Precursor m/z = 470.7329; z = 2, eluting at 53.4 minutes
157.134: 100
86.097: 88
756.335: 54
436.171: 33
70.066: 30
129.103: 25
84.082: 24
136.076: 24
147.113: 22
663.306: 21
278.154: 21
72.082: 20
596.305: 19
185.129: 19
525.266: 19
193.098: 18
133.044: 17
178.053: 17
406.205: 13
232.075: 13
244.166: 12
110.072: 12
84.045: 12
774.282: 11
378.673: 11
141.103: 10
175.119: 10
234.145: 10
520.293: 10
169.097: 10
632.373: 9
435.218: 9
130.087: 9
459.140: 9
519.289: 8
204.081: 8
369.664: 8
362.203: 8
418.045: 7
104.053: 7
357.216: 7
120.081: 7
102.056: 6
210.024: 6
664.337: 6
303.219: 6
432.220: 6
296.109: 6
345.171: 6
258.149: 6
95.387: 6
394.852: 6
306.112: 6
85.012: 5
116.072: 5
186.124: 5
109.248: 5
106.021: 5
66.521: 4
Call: AIC[Carbamidomethyl]AYQSK
Certainty: near certain, 99%
Not ruled out: nothing close
Modifications: carbamidomethylation on C3 | Formula: C40H65N11O13S | Mass error: +3.0 ppm | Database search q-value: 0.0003 | Protein's organism: Saccharomyces cerevisiae | Precursor neutral mass: 939.451 Da
Peak identities: 147.113 is y1, 234.145 is y2, 362.203 is y3, 525.266 is y4, 596.305 is y5, 756.335 is y6, 378.673 is y6 2+, 435.218 is y7 2+, 185.129 is b2, 129.103 is y1-H2O, 130.087 is y1-NH3, 369.664 is y6-H2O 2+, 157.134 is a2, 204.081 is C[Carbamidomethyl]A-CO internal, 232.075 is C[Carbamidomethyl]A internal, 84.045 is immonium Q-NH3, 84.082 is immonium K-NH3, 86.097 is immonium L/I, 133.044 is immonium C(cam), 136.076 is immonium Y

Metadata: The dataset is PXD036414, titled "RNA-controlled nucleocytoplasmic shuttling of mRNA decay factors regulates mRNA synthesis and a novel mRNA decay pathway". organism=Saccharomyces cerevisiae. Cleavage enzyme: trypsin. Spectra from Q Exactive, fragmentation method HCD.